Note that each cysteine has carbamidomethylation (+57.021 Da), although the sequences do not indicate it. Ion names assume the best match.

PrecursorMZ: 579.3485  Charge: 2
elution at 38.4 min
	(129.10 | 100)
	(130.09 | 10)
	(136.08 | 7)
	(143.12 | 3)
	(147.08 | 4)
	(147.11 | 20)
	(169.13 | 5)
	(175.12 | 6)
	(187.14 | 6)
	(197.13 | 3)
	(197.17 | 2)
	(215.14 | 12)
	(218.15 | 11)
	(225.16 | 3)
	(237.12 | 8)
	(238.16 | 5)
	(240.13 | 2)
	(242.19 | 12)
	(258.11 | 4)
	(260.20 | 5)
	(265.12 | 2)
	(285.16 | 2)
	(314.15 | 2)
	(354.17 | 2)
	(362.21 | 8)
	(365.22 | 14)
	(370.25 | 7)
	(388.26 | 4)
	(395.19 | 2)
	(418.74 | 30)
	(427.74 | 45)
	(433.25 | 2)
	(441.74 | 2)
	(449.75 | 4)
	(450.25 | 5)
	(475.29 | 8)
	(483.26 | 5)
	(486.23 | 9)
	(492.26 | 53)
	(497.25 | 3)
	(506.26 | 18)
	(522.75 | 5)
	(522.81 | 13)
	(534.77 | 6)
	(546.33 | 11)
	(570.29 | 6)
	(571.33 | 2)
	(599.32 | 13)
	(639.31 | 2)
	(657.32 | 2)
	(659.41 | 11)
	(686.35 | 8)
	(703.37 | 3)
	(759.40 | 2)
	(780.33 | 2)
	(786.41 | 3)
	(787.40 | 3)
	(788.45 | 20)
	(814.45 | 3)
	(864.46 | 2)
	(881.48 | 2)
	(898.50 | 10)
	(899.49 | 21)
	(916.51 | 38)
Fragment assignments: y_1+ at 147.11, y_2+ at 260.20, y_4+ at 388.26, y_5+ at 475.29, y_6+ at 546.33, y_7+ at 659.41, y_8+ at 788.45, y_9+ at 916.51, y_10++ at 522.81, b_2+ at 242.19, b_3+ at 370.25, b_9+ at 898.50, b_9++ at 449.75, y_1-H2O+ at 129.10, y_1-NH3+ at 130.09, y_9-NH3+ at 899.49, b_2-NH3+ at 225.16, b_9-NH3+ at 881.48
Match: LKQELASGALK (prob. 0.99)
Mods: none | Formula: C51H92N14O16 | Monoisotopic mass: 1156.6816 Da | Mass error: +0.8 ppm | Intensity explained: 46% | Bond coverage: 9 of 10 | Observed mass: 1156.682 Da | Order taken from the database: G8-A9

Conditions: Digestion of the proteins employed trypsin. Fragmentation by HCD; spectra measured on Orbitrap Exploris 480.